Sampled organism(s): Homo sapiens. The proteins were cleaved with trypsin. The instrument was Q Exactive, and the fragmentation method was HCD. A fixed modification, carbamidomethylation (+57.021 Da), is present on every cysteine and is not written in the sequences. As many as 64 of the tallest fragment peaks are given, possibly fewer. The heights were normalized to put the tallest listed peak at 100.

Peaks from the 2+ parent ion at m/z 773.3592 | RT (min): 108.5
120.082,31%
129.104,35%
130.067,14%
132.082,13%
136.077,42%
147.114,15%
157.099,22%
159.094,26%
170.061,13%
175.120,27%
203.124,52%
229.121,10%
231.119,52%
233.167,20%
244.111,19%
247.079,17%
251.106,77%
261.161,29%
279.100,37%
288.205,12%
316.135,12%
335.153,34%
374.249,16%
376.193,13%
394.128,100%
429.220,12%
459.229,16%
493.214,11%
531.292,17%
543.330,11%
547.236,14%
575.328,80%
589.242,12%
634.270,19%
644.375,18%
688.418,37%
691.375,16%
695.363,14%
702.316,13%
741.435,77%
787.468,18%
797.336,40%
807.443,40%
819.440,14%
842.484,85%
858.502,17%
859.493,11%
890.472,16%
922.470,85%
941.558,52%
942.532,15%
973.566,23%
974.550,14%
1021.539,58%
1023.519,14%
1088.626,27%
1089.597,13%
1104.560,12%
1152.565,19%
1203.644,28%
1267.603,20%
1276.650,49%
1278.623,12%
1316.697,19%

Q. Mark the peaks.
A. 175.120 = y1, 288.205 = y2, 531.292 = y4, 644.375 = y5, 807.443 = y6, 922.470 = y7, 1021.539 = y8, 1267.603 = y10, 279.100 = b2, 394.128 = b3, 251.106 = a2, 136.077 = immonium Y

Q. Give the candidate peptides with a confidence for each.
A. DYDMVDYLNELR - 0.99

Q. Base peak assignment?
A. The identity of the m/z 394.128 peak is b3: the first 3 residues (DYD), charge 1+.